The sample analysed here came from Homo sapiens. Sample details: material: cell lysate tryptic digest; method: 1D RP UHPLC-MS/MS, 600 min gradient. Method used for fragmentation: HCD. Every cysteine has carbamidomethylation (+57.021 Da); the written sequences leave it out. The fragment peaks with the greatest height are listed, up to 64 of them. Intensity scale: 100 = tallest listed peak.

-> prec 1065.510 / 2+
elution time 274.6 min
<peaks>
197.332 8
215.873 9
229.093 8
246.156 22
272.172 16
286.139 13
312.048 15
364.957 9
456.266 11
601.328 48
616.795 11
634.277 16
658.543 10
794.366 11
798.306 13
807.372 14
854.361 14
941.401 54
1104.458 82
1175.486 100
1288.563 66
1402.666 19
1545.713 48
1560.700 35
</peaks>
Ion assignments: y2 = 246.16; y6 = 634.28; y8 = 854.36; y9 = 941.40; y10 = 1104.46; y11 = 1175.49; y12 = 1288.56; y15 = 1545.71; int(NN) = 229.09
Leading candidate: LLNNEGSLLAYSGYGDTDAR isolated at M+1
Confidence in the match: very low
Runners-up: LLN[+0.9840]NEGSLLAYSGYGDTDAR (very low); LLNN[+0.9840]EGSLLAYSGYGDTDAR (very low)
Precursor neutral mass: 2129.005 Da (M+1 peak)